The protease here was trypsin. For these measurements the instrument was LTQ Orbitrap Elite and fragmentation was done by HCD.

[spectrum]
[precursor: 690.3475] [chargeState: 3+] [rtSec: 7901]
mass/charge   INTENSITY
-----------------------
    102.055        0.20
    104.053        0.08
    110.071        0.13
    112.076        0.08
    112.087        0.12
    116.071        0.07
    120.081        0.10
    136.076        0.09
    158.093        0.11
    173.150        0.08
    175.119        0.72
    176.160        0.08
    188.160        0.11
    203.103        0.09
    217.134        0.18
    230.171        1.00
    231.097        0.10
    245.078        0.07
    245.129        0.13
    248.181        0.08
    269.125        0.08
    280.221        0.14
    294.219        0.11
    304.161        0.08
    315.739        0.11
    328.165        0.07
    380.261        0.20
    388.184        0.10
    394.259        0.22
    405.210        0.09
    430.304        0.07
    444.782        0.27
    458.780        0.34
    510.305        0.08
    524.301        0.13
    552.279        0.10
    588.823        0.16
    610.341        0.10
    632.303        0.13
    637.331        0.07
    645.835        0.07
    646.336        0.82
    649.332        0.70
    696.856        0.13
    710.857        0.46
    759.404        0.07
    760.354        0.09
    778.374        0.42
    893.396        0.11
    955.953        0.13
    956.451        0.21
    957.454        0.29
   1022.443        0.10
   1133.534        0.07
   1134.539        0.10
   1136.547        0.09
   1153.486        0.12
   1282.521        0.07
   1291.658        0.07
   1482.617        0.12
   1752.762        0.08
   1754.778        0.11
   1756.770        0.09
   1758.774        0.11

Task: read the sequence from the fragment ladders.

The precursor ion at m/z 690.3475 carries charge 3+, so its neutral mass is 2068.021 Da.

The y ions, taken from the C-terminus, build up from water plus a proton (19.018):
y1 175.119: +156.101 = R
y2 304.161: +129.042 = E
y3 405.210: +101.049 = T
y4 552.279: +147.069 = F
y5 649.332: +97.053 = P
y6 778.374: +129.042 = E
y7 893.396: +115.022 = D
y8 1022.443: +129.047 = E
y9 1153.486: +131.043 = M
y10 1282.521: +129.035 = E
y12 1482.617: +200.096 = a gap (could be A + E, in either order)
From the last y ion up to MH+: 586.41 = K(+229.16) with the terminal +229.16

Putting the steps together: (tmt)-K(tmt)[200.096]EMEDEPFTER. This is not a full sequence.

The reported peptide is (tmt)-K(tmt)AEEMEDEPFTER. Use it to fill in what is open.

200.096 = AE (calculated 200.080)
Total: 2068.019 Da calculated, 2068.021 Da from the precursor.

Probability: 99%
Fragment annotation:
175.119 → y(1)
304.161 → y(2)
405.210 → y(3)
552.279 → y(4)
649.332 → y(5)
778.374 → y(6)
893.396 → y(7)
1022.443 → y(8)
1153.486 → y(9)
1282.521 → y(10)
1482.617 → y(12)
294.219 → b(1)++
394.259 → b(3)++
458.780 → b(4)++
524.301 → b(5)++
588.823 → b(6)++
1291.658 → b(7)
646.336 → b(7)++
710.857 → b(8)++
158.093 → y(1)-NH3
388.184 → y(3)-NH3
632.303 → y(5)-NH3
637.331 → b(7)-H2O++
203.103 → int TE-CO
217.134 → int PF-CO
231.097 → int TE
245.078 → int ED
245.129 → int PF
102.055 → immonium E
104.053 → immonium M
112.087 → immonium R-NH3
120.081 → immonium F
230.171 → intact tag